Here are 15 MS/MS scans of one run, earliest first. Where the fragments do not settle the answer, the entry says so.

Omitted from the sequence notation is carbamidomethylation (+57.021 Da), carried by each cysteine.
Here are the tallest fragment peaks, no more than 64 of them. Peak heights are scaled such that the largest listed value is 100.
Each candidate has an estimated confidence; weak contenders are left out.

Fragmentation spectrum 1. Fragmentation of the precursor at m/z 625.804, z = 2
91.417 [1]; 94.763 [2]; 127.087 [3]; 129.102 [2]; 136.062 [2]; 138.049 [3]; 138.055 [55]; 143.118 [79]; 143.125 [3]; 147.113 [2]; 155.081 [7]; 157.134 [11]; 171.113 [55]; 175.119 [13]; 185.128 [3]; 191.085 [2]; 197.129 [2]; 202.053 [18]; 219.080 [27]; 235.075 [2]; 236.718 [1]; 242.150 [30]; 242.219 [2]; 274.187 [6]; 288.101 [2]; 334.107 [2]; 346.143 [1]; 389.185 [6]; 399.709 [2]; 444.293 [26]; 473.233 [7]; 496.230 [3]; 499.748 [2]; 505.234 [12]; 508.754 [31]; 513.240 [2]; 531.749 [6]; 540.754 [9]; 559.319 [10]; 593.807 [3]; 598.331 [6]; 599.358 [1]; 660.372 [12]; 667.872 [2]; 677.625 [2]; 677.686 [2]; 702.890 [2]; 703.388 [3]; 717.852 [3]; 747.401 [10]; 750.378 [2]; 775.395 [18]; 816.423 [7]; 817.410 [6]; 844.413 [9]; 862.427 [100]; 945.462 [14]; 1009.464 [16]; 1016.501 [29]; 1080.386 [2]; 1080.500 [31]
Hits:
1. AVAM(ox)SS(fo)TDGLVR (confidence 55%)
2. AVAM(ox)S(fo)STDGLVR (confidence 35%)
Assigned peaks (best match): 143.118 a2; 171.113 b2; 175.119 y1; 191.085 internal AM(ox)-CO; 219.080 internal AM(ox); 235.075 internal M(ox)S; 242.150 b3; 274.187 y2; 389.185 b4; 444.293 y4; 473.233 y9-CH4SO++; 496.230 y9-H2O++; 505.234 y9++; 508.754 y10-CH4SO++; 531.749 y10-H2O++; 540.754 y10++; 559.319 y5; 593.807 precursor-CH4SO++; 660.372 y6; 775.395 y7; 844.413 y8-H2O; 862.427 y8; 945.462 y9-CH4SO; 1009.464 y9; 1016.501 y10-CH4SO; 1080.500 y10

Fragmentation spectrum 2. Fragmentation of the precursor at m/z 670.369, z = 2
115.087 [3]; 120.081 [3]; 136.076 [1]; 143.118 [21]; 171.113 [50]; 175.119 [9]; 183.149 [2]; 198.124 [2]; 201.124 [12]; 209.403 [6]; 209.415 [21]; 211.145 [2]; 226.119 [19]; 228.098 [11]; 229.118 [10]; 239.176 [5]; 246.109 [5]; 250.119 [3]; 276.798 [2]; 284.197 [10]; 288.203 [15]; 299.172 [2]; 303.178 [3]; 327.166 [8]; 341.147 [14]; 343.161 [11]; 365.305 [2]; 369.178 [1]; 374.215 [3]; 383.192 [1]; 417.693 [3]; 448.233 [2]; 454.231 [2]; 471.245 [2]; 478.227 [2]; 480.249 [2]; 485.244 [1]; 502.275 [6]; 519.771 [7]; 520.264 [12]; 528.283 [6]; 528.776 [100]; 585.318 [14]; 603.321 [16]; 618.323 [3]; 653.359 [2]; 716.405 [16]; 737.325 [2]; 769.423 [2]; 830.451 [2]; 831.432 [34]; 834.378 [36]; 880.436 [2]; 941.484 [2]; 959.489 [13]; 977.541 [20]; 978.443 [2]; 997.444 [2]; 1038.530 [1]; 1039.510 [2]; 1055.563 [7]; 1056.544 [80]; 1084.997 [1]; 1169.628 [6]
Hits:
1. AVLPQN(deam)LTQAQR (confidence 98%)
Assigned peaks: 143.118 a2; 171.113 b2; 175.119 y1; 183.149 internal LP-CO; 198.124 internal PQ-CO; 201.124 internal N(deam)L-CO; 211.145 internal LP; 226.119 internal PQ; 229.118 internal N(deam)L; 284.197 b3; 303.178 y2; 341.147 internal PQN(deam); 374.215 y3; 454.231 internal LPQN(deam); 471.245 y8-H2O++; 480.249 y8++; 485.244 y4-NH3; 502.275 y4; 519.771 y9-H2O++; 520.264 y9-NH3++; 528.776 y9++; 585.318 y10++; 603.321 y5; 716.405 y6; 831.432 y7; 941.484 y8-H2O; 959.489 y8; 1038.530 y9-H2O; 1039.510 y9-NH3; 1056.544 y9; 1169.628 y10

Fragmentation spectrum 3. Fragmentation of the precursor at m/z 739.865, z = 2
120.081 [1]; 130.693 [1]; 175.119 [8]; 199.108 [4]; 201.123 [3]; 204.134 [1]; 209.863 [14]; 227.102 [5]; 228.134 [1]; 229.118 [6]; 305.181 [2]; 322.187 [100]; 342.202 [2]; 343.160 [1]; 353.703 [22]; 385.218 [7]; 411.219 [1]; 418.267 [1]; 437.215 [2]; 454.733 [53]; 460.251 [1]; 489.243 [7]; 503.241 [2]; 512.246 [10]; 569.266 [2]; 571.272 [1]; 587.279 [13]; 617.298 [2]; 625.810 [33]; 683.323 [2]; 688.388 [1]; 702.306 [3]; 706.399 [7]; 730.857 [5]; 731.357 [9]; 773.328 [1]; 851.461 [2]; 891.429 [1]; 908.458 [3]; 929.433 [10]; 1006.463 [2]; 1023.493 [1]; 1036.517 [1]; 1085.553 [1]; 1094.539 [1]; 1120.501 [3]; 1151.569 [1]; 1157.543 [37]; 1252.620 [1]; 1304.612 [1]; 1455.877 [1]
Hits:
1. IDLNN(deam)SDIRDFR (confidence 98%)
Assigned peaks: 120.081 immonium F; 175.119 y1; 201.123 a2; 228.134 internal LN; 229.118 b2; 322.187 y2; 342.202 b3; 343.160 internal DLN; 385.218 internal DIR; 411.219 y6++; 437.215 y3; 454.733 y7++; 503.241 y8-H2O++; 512.246 y8++; 569.266 y9++; 571.272 b5; 617.298 y10-NH3++; 625.810 y10++; 683.323 y11++; 688.388 y5-H2O; 706.399 y5; 730.857 precursor-H2O++; 731.357 precursor-NH3++; 773.328 b7; 891.429 y7-NH3; 908.458 y7; 1006.463 y8-NH3; 1023.493 y8; 1120.501 y9-NH3; 1157.543 b10; 1304.612 b11

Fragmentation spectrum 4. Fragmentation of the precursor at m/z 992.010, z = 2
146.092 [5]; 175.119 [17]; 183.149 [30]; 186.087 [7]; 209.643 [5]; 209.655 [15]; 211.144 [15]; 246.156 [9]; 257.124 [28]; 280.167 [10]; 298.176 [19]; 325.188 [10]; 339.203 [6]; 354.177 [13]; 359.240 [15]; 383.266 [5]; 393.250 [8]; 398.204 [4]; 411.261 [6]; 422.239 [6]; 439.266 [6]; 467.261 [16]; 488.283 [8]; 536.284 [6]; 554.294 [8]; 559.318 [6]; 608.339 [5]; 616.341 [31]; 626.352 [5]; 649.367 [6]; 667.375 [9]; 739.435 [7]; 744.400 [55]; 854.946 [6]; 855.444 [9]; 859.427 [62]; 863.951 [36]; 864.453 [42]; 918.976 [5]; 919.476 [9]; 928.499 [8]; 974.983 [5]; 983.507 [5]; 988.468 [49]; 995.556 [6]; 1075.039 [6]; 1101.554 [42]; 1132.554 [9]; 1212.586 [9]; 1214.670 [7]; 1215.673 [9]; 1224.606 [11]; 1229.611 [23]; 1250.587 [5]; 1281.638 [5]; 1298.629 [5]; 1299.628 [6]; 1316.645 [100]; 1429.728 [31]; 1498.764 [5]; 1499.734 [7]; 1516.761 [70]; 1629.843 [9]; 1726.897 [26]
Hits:
1. AGQPISLSQLEN(deam)QGAELAR (confidence 99%)
Assigned peaks: 175.119 y1; 183.149 internal PI-CO; 186.087 internal GQ; 211.144 internal PI; 246.156 y2; 257.124 b3; 280.167 internal PIS-H2O; 298.176 internal PIS; 339.203 internal QPI; 354.177 b4; 359.240 y3; 411.261 internal PISL; 439.266 a5; 467.261 b5; 488.283 y4; 536.284 b6-H2O; 554.294 b6; 559.318 y5; 616.341 y6; 626.352 internal PISLSQ; 649.367 b7-H2O; 667.375 b7; 744.400 y7; 854.946 y16-H2O++; 855.444 y16-NH3++; 859.427 y8; 863.951 y16++; 864.453 b9-H2O; 918.976 y17-H2O++; 919.476 y17-NH3++; 988.468 y9; 995.556 b10; 1101.554 y10; 1212.586 y11-NH3; 1229.611 y11; 1298.629 y12-H2O; 1299.628 y12-NH3; 1316.645 y12; 1429.728 y13; 1499.734 y14-NH3; 1516.761 y14; 1629.843 y15; 1726.897 y16

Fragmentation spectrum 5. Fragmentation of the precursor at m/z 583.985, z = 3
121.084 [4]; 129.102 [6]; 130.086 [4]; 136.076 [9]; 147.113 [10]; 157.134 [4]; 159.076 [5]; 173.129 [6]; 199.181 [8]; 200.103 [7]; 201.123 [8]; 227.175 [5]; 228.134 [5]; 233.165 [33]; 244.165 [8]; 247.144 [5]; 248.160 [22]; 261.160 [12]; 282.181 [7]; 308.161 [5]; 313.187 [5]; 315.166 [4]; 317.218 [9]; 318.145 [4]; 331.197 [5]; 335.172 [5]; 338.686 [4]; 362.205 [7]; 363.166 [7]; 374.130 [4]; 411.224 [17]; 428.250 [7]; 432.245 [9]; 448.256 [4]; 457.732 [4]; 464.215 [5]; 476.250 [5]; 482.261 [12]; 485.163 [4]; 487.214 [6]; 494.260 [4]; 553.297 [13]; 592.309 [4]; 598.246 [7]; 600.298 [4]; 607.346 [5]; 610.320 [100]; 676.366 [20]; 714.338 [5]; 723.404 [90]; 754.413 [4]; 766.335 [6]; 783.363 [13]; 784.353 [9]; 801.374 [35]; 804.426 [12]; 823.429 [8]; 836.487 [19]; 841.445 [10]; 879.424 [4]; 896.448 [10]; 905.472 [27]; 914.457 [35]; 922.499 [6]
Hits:
1. ISVQSN(deam)GNLLIGAAYTK (confidence 65%)
2. ISVQSNGN(deam)LLIGAAYTK (confidence 30%)
Assigned peaks (best match): 129.102 y1-H2O; 130.086 y1-NH3; 136.076 immonium Y; 147.113 y1; 173.129 a2; 199.181 internal LL-CO; 200.103 internal GAA; 201.123 b2; 227.175 internal LL; 228.134 internal VQ; 248.160 y2; 282.181 b3-H2O; 313.187 internal IGAA; 315.166 internal SVQ; 362.205 y7++; 363.166 internal GAAY; 374.130 internal SN(deam)GN; 411.224 y3; 428.250 b4; 482.261 y4; 553.297 y5; 592.309 y6-H2O; 610.320 y6; 723.404 y7; 783.363 b8-H2O; 784.353 b8-NH3; 801.374 b8; 836.487 y8; 896.448 b9-H2O; 914.457 b9

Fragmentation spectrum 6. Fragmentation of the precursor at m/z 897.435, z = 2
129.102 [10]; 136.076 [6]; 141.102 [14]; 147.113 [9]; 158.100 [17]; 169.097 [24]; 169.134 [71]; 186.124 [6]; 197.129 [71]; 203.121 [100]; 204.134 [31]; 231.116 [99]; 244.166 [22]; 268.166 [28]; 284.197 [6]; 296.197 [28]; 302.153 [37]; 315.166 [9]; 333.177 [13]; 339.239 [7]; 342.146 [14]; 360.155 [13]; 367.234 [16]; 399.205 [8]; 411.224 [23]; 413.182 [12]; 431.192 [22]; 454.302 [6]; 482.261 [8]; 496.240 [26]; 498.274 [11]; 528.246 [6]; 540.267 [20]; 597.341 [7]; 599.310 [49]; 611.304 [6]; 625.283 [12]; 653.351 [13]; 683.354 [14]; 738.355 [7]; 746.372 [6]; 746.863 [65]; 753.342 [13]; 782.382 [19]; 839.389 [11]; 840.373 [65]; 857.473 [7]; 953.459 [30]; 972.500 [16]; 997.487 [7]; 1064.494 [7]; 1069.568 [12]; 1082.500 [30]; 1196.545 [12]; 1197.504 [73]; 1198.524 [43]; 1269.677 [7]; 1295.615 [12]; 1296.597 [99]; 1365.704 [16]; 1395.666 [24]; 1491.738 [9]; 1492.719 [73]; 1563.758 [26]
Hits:
1. MVAPVVDEISQQ(deam)YEGK (confidence 90%)
2. MVAPVVDEISQ(deam)QYEGK (confidence 5%)
Assigned peaks (best match): 129.102 y1-H2O; 136.076 immonium Y; 141.102 internal AP-CO; 147.113 y1; 169.097 internal AP; 169.134 internal PV-CO; 186.124 y2-H2O; 197.129 internal PV; 203.121 a2; 204.134 y2; 231.116 b2; 268.166 internal VAP; 296.197 internal PVV; 302.153 b3; 315.166 y3-H2O; 333.177 y3; 367.234 internal VAPV; 399.205 b4; 411.224 internal PVVD; 496.240 y4; 498.274 b5; 540.267 internal PVVDE; 597.341 b6; 625.283 y5; 653.351 internal PVVDEI; 738.355 y13-NH3++; 746.863 y13++; 753.342 y6; 782.382 y14++; 840.373 y7; 953.459 y8; 1064.494 y9-H2O; 1082.500 y9; 1296.597 y11; 1395.666 y12; 1492.719 y13; 1563.758 y14

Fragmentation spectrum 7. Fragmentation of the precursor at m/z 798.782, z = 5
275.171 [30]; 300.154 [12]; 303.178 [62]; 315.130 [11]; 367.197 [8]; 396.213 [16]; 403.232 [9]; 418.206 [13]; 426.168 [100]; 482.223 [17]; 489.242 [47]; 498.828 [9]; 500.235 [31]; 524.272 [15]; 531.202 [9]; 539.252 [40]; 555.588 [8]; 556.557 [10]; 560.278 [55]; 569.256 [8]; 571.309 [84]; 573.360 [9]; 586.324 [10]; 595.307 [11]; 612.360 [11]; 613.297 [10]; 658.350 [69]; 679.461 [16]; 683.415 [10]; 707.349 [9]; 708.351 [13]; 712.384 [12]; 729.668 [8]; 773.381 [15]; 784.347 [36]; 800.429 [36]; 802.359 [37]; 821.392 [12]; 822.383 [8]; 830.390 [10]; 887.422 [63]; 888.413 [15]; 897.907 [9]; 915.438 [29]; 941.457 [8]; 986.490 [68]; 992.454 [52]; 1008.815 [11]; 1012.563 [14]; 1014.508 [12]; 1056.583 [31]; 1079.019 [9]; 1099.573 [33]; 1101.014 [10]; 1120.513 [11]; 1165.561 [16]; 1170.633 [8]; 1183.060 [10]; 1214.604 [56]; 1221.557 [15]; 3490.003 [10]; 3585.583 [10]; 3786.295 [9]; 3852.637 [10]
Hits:
1. ALTDN(deam)AQSLVN(deam)GAAQAVYNKFPYTTQTQGNNFAADQR (confidence 65%)
2. ALTDN(deam)AQSLVNGAAQAVYN(deam)KFPYTTQTQGNNFAADQR (confidence 10%)
3. ALTDNAQ(deam)SLVN(deam)GAAQAVYNKFPYTTQTQGNNFAADQR (confidence 5%)
Assigned peaks (best match): 303.178 y2; 315.130 internal N(deam)AQ; 418.206 y3; 489.242 y4; 560.278 y5; 569.256 b6-H2O; 707.349 y6; 784.347 b8-H2O; 802.359 b8; 821.392 y7; 897.907 y16-NH3++; 915.438 b9; 992.454 y9; 1014.508 b10; 1101.014 y19++; 1120.513 y10; 1221.557 y11

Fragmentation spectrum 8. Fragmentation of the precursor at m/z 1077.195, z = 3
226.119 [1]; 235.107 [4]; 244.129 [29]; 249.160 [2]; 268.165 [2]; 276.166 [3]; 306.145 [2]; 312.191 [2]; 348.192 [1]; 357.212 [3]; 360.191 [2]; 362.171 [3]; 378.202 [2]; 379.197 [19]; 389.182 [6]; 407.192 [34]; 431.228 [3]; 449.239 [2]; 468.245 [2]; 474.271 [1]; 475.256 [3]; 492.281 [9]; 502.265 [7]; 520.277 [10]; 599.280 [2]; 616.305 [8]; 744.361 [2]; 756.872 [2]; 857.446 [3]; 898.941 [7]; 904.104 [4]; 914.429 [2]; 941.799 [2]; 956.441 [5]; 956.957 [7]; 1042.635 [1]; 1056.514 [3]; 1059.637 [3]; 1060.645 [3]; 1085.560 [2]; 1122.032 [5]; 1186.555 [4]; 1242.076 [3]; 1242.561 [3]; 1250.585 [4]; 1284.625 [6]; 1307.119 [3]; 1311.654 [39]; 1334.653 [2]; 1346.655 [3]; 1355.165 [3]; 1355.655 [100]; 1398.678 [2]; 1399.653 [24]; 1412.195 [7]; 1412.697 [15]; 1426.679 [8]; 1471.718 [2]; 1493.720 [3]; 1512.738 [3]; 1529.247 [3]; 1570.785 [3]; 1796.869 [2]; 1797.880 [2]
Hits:
1. TAAYIPIQEMSIN(deam)RVDDPEEVLQPNETR (confidence 98%)
Assigned peaks: 226.119 b3-H2O; 235.107 internal AY; 244.129 b3; 276.166 y2; 306.145 internal AAY; 348.192 internal AYI; 379.197 a4; 389.182 b4-H2O; 407.192 b4; 468.245 internal PIQE; 492.281 a5; 502.265 b5-H2O; 520.277 b5; 599.280 y5-NH3; 616.305 y5; 744.361 y6; 857.446 y7; 898.941 y15++; 1056.514 y18++; 1085.560 y9; 1122.032 y19++; 1186.555 y20++; 1242.076 y21-NH3++; 1250.585 y21++; 1307.119 y22++; 1311.654 y11; 1346.655 y23-H2O++; 1355.655 y23++; 1412.195 y24++; 1412.697 y24++ iso1; 1426.679 y12; 1493.720 y25++; 1529.247 y26++; 1796.869 y15; 1797.880 y15 iso1

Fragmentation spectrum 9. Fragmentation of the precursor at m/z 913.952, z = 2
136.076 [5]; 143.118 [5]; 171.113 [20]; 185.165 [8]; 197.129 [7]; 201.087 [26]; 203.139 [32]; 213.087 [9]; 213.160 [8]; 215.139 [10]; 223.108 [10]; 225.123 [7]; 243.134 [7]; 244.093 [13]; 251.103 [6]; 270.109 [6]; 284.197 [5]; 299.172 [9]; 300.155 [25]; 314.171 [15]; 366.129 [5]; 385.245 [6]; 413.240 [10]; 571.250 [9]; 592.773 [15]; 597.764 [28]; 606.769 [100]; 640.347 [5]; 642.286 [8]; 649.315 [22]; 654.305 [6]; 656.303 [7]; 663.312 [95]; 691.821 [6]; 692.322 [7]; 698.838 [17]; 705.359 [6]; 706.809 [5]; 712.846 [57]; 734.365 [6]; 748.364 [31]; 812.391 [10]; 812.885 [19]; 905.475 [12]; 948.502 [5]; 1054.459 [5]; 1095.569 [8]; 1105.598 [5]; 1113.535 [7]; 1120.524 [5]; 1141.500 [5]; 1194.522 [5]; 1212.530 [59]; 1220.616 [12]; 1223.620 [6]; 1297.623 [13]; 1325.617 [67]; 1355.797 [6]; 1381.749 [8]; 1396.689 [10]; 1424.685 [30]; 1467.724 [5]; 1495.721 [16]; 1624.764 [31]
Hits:
1. SYDQLDSITVSDWVAK (confidence 65%)
Assigned peaks: 136.076 immonium Y; 223.108 a2; 251.103 b2; 366.129 b3; 705.359 y6; 905.475 y8; 1105.598 y10; 1220.616 y11

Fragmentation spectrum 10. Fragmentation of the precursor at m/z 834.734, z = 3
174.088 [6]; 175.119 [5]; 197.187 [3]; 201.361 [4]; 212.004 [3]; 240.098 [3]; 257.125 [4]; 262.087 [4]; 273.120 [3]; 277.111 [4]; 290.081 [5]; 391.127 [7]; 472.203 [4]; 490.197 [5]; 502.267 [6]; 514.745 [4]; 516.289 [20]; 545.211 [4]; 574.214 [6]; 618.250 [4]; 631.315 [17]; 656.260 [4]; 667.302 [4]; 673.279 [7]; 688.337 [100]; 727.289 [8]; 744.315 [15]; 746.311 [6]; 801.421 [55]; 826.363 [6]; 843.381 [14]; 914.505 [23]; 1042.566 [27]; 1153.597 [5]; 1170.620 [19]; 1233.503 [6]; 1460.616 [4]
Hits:
1. NSAGN(deam)EVAVTCEVQQLLGDNQVR (confidence 90%)
Assigned peaks: 174.088 a2; 175.119 y1; 257.125 internal QQ; 262.087 internal TC; 273.120 b3; 290.081 internal CE; 391.127 internal TCE; 490.197 internal VTCE; 516.289 y4; 574.214 b6; 631.315 y5; 673.279 b7; 688.337 y6; 727.289 b8-NH3; 744.315 b8; 801.421 y7; 826.363 b9-NH3; 843.381 b9; 914.505 y8; 1042.566 y9; 1153.597 y10-NH3; 1170.620 y10; 1233.503 b12

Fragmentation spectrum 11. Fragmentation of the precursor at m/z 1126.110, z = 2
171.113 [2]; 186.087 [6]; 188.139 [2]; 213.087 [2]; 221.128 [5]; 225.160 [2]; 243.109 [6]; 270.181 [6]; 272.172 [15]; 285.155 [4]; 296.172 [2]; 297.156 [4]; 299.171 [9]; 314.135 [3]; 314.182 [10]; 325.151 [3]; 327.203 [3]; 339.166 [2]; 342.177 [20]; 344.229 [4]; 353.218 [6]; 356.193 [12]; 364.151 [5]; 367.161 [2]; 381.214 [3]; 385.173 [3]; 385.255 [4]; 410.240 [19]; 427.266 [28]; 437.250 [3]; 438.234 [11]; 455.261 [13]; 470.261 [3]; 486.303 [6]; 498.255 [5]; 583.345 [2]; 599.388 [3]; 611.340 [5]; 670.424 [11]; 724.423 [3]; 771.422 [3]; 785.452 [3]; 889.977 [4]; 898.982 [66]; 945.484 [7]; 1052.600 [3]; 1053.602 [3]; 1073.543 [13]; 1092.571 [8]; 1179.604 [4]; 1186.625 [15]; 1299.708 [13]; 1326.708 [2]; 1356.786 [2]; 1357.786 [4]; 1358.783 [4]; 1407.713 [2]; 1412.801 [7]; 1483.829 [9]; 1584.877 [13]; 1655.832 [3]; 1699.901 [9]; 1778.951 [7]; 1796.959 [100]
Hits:
1. IGQGVPN(deam)TALLLQCDALTLPR (confidence 99%)
Assigned peaks: 171.113 b2; 186.087 internal GQ; 213.087 internal PN(deam); 243.109 internal GQG; 272.172 y2; 285.155 internal QGV; 299.171 b3; 314.135 internal PN(deam)T; 339.166 b4-NH3; 342.177 internal GQGV; 356.193 b4; 385.173 internal PN(deam)TA; 385.255 y3; 427.266 a5; 437.250 b5-H2O; 438.234 b5-NH3; 455.261 b5; 486.303 y4; 498.255 internal PN(deam)TAL; 599.388 y5; 611.340 internal PN(deam)TALL; 670.424 y6; 785.452 y7; 889.977 y16-H2O++; 898.982 y16++; 945.484 y8; 1073.543 y9; 1186.625 y10; 1299.708 y11; 1412.801 y12; 1483.829 y13; 1584.877 y14; 1699.901 y15; 1778.951 y16-H2O; 1796.959 y16

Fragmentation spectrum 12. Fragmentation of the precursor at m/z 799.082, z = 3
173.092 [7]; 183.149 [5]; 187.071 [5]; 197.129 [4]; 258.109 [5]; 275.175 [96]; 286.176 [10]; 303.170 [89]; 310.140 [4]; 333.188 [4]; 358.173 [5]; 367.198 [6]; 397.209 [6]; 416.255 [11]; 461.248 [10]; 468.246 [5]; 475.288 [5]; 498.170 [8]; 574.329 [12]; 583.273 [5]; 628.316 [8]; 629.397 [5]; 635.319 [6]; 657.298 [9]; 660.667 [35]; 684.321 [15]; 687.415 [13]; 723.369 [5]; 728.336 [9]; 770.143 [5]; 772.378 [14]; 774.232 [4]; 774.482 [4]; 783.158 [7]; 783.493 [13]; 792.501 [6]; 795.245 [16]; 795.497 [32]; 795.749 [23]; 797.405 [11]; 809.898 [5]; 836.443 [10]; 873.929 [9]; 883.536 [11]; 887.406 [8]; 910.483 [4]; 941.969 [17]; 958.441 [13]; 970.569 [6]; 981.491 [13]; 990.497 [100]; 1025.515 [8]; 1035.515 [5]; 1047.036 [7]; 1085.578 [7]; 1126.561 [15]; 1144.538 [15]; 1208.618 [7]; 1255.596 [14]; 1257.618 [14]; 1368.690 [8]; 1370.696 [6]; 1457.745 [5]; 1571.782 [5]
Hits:
1. (+26)-IYLPPDVNSLLSVADHCLQSK (confidence 80%)
Assigned peaks: 173.092 y3-NH3++; 187.071 internal AD; 275.175 a2; 303.170 b2; 310.140 internal PPD; 416.255 b3; 475.288 y4; 635.319 y5; 660.667 y18+++; 772.378 y6; 887.406 y7; 941.969 y17++; 958.441 y8; 981.491 y18-H2O++; 990.497 y18++; 1047.036 y19++; 1144.538 y10; 1257.618 y11; 1370.696 y12; 1457.745 y13; 1571.782 y14

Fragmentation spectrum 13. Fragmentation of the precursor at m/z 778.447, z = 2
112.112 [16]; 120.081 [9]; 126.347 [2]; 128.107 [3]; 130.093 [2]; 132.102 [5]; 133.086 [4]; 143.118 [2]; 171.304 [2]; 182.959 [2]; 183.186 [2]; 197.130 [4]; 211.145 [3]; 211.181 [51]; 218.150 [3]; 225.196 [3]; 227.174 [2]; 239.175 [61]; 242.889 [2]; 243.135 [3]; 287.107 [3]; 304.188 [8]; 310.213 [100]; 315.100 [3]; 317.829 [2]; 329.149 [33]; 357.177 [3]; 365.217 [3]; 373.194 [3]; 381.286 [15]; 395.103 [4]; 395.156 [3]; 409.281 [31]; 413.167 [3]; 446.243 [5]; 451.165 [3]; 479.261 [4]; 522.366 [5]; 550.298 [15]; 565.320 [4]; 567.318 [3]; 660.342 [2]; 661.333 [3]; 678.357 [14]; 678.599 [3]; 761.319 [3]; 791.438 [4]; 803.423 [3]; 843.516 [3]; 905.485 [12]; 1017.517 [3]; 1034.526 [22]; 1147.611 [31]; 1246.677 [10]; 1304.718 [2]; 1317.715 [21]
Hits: none found

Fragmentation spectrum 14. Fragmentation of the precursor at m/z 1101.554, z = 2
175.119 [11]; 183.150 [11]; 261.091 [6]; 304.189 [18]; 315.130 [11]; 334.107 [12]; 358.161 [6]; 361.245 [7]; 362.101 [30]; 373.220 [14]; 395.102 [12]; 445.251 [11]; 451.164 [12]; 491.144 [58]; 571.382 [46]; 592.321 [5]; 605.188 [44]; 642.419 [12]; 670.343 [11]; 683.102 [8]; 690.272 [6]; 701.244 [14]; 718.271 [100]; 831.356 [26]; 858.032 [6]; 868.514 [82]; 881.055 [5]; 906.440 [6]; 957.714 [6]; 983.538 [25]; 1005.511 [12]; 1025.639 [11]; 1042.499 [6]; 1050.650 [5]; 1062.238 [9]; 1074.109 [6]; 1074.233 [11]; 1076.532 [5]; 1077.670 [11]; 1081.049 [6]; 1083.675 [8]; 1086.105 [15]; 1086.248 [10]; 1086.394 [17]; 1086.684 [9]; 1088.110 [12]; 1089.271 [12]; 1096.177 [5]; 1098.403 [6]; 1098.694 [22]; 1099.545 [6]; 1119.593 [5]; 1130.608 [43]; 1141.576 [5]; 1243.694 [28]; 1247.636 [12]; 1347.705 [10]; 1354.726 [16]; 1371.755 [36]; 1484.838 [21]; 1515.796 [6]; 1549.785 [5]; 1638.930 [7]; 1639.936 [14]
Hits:
1. (fo)-SDMENLIQIFDPEAPLTIK (confidence 80%)
2. S(fo)DMENLIQIFDPEAPLTIK (confidence 10%)
Assigned peaks (best match): 261.091 internal ME; 334.107 a3; 361.245 y3; 362.101 b3; 491.144 b4; 571.382 y5; 605.188 b5; 642.419 y6; 690.272 a6; 701.244 b6-NH3; 718.271 b6; 831.356 b7; 868.514 y8; 983.538 y9; 1130.608 y10; 1243.694 y11; 1354.726 y12-NH3; 1371.755 y12; 1484.838 y13

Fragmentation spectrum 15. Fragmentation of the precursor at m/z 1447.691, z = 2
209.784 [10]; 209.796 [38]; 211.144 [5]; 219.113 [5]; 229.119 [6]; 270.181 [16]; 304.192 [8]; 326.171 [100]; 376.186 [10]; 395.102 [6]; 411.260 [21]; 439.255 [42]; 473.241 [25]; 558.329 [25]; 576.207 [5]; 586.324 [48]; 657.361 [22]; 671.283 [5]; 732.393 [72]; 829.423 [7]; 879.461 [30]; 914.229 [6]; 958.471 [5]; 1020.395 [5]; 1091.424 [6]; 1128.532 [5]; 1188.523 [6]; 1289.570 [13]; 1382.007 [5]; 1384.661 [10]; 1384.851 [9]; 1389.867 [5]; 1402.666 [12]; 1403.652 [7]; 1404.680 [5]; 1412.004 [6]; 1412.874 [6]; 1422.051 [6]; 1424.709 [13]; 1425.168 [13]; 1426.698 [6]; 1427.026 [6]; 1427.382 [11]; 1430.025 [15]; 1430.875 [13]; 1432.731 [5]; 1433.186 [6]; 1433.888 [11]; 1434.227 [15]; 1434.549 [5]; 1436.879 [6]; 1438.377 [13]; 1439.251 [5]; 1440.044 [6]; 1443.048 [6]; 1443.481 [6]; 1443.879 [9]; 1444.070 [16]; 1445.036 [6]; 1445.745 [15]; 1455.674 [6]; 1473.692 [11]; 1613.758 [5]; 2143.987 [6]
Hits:
1. GVLISCQAEDDTLAGTYGYFPLDLFAG via the M+1 peak (confidence 90%)
Assigned peaks: 270.181 b3; 326.171 internal PLD; 376.186 internal DLF; 439.255 internal PLDL; 473.241 internal FPLD; 586.324 internal PLDLF; 657.361 internal PLDLFA; 732.393 y7; 829.423 b8; 879.461 y8; 958.471 b9; 1188.523 b11; 1289.570 b12; 1402.666 b13; 1455.674 b14-H2O; 1473.692 b14; 1613.758 b16-H2O; 2143.987 b20-H2O

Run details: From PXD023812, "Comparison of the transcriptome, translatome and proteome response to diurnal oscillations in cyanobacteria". Taxon: Synechocystis sp. PCC 6803 substr. GT-I. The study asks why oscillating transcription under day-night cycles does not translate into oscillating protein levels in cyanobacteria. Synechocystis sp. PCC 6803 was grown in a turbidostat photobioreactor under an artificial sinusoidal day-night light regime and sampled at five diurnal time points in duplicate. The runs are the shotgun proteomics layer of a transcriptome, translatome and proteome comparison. Conditions of this sample: strain: PCC 6803 substrain GT-I; material: cells; medium: BG-11; setting: turbidostat photobioreactor, artificial day-night light regime, 7% CO2. Protease used: trypsin. Acquisition: HCD on Q Exactive HF.